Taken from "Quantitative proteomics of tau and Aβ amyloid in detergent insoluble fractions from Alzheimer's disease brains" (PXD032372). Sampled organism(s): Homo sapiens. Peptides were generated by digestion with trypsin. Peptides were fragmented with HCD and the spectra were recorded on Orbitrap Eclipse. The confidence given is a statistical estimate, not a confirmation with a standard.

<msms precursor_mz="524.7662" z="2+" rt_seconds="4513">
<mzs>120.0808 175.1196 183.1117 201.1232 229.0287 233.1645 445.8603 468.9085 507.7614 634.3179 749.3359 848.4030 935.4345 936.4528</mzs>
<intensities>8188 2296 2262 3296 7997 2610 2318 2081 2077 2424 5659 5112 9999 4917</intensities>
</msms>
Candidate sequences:
#1 ISVDC(cam)LWR (99%)
Mods: carbamidomethylation on C5
Chemical formula: C46H73N13O13S
Calculated monoisotopic mass: 1047.5172 Da
Precursor error: +0.7 ppm
Explained intensity: 51%
Protein match: NACHT and WD repeat domain-containing protein 2 (NWD2, Q9ULI1)
Identified fragments: 175.1196 y1, 634.3179 y4, 749.3359 y5, 848.4030 y6, 935.4345 y7, 201.1232 b2, 183.1117 b2-H2O